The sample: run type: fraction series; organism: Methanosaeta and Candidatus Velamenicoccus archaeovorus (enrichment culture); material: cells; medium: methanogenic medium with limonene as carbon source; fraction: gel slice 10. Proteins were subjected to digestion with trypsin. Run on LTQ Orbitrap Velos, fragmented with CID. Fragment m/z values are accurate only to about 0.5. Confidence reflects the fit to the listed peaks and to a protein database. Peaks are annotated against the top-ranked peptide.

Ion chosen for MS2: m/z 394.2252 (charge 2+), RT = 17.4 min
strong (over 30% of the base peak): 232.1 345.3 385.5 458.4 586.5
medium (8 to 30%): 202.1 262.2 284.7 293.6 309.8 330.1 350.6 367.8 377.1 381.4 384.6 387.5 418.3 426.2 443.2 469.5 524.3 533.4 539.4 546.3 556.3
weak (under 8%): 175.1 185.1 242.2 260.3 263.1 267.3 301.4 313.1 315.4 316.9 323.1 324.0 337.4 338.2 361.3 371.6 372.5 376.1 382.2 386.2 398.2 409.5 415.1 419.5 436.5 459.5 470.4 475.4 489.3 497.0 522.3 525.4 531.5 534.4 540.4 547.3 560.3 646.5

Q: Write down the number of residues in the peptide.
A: Peptide length = 7 residues.

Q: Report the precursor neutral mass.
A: Neutral mass: 786.436 Da; formula: (m/z − 1.00728) × 2.

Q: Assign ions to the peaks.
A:
ion	m/z
y1	175.1
b2-NH3	185.1
b2	202.1
y2	232.1
y5^2	293.6
b3-NH3	313.1
b3	330.1
y3	345.3
precursor-H2O^2	385.5
b4-NH3	426.2
b4	443.2
y4	458.4
y4 13C	459.5
b5-NH3	539.4
b5-NH3 13C	540.4
b5	556.3
y5	586.5

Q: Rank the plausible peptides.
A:
1. SNQIIGR - 0.99

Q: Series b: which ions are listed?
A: b2, b3, b4 and b5.

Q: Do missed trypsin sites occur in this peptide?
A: Zero.

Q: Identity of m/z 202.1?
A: m/z: 202.1 | Ion: b2 | Description: the first 2 residues (SN), charge 1+